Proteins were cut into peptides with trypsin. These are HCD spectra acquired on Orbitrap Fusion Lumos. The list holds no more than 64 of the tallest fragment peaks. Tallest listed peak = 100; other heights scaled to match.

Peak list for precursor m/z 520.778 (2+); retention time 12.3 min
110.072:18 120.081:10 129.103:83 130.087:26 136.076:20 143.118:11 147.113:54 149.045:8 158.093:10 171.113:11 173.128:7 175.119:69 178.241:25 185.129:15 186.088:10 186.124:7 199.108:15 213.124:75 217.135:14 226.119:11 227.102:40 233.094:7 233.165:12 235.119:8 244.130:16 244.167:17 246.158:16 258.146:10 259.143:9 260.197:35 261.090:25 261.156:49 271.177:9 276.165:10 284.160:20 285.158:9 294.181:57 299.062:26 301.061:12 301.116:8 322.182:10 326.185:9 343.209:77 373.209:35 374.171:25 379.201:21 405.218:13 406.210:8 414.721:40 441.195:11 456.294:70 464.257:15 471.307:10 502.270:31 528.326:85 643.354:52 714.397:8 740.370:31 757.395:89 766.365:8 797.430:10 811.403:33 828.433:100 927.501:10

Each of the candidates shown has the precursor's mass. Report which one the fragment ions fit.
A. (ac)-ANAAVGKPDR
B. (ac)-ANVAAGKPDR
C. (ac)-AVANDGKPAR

Choice C ((ac)-AVANDGKPAR). Matches (b and y ions) = 3 for A, 6 for B and 15 for C.

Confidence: 99%
Assignments: 175.119: y1, 246.158: y2, 343.209: y3, 471.307: y4, 528.326: y5, 643.354: y6, 322.182: y6^2, 757.395: y7, 379.201: y7^2, 828.433: y8, 414.721: y8^2, 927.501: y9, 464.257: y9^2, 213.124: b2, 284.160: b3, 158.093: y1-NH3, 326.185: y3-NH3, 740.370: y7-NH3, 811.403: y8-NH3, 406.210: y8-NH3^2, 185.129: a2, 143.118: int. VA-CO, 171.113: int. VA, 186.088: int. AN, 186.124: int. GK, 285.158: int. VAN, 301.116: int. AND